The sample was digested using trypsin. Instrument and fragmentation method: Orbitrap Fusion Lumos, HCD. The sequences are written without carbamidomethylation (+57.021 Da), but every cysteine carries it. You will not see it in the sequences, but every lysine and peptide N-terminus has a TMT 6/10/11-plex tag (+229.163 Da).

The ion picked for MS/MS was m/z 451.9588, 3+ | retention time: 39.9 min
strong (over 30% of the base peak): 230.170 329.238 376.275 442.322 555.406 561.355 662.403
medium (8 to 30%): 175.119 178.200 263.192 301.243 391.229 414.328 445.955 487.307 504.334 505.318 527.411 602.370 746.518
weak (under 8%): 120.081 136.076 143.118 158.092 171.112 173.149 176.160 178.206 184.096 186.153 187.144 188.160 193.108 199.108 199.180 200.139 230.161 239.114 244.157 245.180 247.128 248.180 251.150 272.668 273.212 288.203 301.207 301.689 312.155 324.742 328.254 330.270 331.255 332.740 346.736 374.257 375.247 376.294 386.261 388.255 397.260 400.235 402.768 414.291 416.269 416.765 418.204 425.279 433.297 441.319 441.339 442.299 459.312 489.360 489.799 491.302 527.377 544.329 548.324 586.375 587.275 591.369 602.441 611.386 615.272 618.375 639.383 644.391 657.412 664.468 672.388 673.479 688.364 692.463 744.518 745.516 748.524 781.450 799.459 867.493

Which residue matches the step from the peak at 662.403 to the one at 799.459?
The match is histidine (H): gap 137.056, residue mass 137.059.

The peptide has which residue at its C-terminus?
Lysine (K).

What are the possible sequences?
  VLLHTGQK [0.99]

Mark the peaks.
230.170 tag ion | 239.114 int HT | 244.157 y2-NH3^2+ | 251.150 int LH | 272.668 y3-NH3^2+ | 301.243 a1 | 329.238 b1 | 346.736 b4^2+ | 376.275 y1 | 388.255 b5-H2O^2+ | 391.229 y5-H2O^2+ | 397.260 b5^2+ | 400.235 y5^2+ | 414.328 a2 | 416.765 b6-H2O^2+ | 442.322 b2 | 445.955 precursor-H2O^3+ | 487.307 y2-NH3 | 489.799 b7^2+ | 504.334 y2 | 527.411 a3 | 544.329 y3-NH3 | 555.406 b3 | 561.355 y3 | 644.391 y4-H2O | 662.403 y4 | 664.468 a4 | 692.463 b4 | 781.450 y5-H2O | 799.459 y5

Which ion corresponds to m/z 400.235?
The annotation at m/z 400.235 is y5^2+, which stands for the last 5 residues (HTGQK), charge 2+.

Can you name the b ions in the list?
b1, b2, b3, b4, b5 and b7.

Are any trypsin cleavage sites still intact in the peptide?
None were missed.